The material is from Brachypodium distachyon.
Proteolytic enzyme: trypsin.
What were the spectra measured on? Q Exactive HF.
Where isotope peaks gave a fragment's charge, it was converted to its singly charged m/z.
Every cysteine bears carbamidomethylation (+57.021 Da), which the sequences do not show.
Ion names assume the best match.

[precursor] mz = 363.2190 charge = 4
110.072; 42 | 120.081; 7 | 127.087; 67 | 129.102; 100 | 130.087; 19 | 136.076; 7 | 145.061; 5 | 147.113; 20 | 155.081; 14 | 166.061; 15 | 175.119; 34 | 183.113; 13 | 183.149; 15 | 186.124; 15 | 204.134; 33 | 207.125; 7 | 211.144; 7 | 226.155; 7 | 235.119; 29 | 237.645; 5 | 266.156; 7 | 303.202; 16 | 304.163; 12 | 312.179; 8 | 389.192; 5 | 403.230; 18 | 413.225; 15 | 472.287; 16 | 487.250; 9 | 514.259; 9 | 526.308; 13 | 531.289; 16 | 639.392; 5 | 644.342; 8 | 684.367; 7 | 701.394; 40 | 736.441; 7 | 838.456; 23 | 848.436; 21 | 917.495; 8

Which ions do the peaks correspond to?
y(1) +R = 175.119; y(2) +H = 312.179; y(3) +T = 413.225; y(4) +I = 526.308; y(5) +L = 639.392; y(6) +P = 736.441; b(2) +SG = 145.061; b(5) +KVD = 487.250; immonium H = 110.072

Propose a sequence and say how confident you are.
SGKVDVKPLITHR, almost certain, 99%